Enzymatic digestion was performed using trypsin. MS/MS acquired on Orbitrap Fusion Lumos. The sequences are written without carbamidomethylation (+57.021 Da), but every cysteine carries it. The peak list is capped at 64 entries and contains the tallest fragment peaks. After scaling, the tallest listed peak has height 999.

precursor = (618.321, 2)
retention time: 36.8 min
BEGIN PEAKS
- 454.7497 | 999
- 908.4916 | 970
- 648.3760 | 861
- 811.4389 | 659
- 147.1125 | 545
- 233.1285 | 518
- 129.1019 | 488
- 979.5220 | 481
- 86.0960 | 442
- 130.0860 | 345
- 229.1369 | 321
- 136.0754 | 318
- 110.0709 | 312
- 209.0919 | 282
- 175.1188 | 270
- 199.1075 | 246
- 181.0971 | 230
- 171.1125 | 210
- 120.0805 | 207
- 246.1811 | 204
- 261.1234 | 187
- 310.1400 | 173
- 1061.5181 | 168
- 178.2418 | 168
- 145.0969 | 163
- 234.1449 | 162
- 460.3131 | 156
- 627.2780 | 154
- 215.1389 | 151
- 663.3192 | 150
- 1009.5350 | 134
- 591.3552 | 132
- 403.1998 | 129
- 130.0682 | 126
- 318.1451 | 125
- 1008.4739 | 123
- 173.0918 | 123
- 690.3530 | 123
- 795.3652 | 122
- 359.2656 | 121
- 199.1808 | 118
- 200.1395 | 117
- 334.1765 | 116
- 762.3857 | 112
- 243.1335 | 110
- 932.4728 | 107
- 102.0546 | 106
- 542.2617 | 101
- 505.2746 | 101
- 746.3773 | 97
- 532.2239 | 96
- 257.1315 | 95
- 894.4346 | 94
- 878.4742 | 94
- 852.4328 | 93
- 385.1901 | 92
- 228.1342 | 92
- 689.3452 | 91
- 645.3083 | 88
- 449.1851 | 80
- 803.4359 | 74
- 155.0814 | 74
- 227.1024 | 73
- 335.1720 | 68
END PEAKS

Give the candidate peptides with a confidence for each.
EPTPYGMTLVK
How sure: 99%

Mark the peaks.
86.0960 immonium L/I | 102.0546 a(1) | 129.1019 y(1)-H2O | 130.0860 y(1)-NH3 | 136.0754 immonium Y | 147.1125 y(1) | 199.1075 a(2) | 209.0919 b(2)-H2O | 215.1389 internal-TL | 227.1024 b(2) | 233.1285 internal-PY-CO | 246.1811 y(2) | 261.1234 internal-PY | 310.1400 b(3)-H2O | 318.1451 internal-PYG | 359.2656 y(3) | 403.1998 internal-GMTL | 449.1851 internal-PYGM | 454.7497 y(8)++ | 460.3131 y(4) | 505.2746 y(9)++ | 591.3552 y(5) | 627.2780 b(6)-H2O | 648.3760 y(6) | 663.3192 internal-PYGMTL | 811.4389 y(7) | 908.4916 y(8) | 1009.5350 y(9)

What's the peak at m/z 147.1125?
The peak at m/z 147.1125 is y(1): the last residue (K), charge 1+.

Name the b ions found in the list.
b2.